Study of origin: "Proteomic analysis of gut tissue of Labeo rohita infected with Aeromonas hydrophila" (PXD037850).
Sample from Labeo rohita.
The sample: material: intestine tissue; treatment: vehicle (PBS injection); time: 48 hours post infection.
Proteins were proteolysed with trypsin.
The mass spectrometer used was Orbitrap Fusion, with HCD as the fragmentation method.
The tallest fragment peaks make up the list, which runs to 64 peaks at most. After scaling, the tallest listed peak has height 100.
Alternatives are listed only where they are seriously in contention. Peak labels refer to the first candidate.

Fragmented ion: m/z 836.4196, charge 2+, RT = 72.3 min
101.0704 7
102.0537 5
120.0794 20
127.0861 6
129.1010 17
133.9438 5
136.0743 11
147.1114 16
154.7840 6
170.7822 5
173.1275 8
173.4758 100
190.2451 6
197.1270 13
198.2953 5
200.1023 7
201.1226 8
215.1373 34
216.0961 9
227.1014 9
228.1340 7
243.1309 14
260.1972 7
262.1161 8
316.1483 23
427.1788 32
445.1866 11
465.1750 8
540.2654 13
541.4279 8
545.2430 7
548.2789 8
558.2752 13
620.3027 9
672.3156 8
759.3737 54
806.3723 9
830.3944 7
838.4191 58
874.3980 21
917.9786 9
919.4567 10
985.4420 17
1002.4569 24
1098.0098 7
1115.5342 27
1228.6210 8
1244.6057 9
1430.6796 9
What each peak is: y1 = 147.1114, y2 = 260.1972, y4 = 548.2789, y6 = 759.3737, y7 = 874.3980, y8 = 1002.4569, y9 = 1115.5342, y9^2 = 558.2752, y10 = 1228.6210, y12 = 1430.6796, y1-18 = 129.1010, b4-17 = 427.1788, b5-17 = 540.2654, a1 = 101.0704, internal LSD = 316.1483
Plausible peptides:
* QLSDLLQDPNC[Carbamidomethyl]QLK (prob. 99%)
Elemental formula: C70H118N20O25S
Calculated monoisotopic mass: 1670.8298 Da
Mass error: -3.1 ppm
Share of listed intensity explained: 38%
Taxon: Labeo rohita
Measured neutral mass: 1670.825 Da
Order not shown by the fragments: Q1-L2, S3-D4, P9-N10, C11-Q12